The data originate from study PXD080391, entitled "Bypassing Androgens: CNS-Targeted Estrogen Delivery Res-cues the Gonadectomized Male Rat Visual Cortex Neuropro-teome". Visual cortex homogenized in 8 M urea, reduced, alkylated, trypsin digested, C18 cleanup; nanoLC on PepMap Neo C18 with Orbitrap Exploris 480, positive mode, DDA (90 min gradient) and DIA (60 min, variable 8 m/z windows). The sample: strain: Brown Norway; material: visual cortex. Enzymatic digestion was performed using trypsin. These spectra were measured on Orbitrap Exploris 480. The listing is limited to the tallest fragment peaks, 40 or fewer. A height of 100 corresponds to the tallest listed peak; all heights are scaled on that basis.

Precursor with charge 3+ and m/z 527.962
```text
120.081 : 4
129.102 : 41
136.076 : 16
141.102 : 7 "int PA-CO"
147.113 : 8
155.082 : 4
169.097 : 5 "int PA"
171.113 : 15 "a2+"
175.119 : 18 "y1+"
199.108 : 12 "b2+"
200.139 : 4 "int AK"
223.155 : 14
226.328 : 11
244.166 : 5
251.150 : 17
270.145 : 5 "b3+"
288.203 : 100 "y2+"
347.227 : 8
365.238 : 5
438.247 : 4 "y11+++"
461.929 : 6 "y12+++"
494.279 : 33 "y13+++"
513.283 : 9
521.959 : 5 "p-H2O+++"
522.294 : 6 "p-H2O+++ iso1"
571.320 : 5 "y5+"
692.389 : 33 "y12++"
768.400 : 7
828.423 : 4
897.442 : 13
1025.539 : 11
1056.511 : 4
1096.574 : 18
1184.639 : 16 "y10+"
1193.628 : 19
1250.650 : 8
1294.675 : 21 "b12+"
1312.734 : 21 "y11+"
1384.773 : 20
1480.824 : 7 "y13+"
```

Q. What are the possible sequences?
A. TPAKEEAKRPADIR, very high, 99%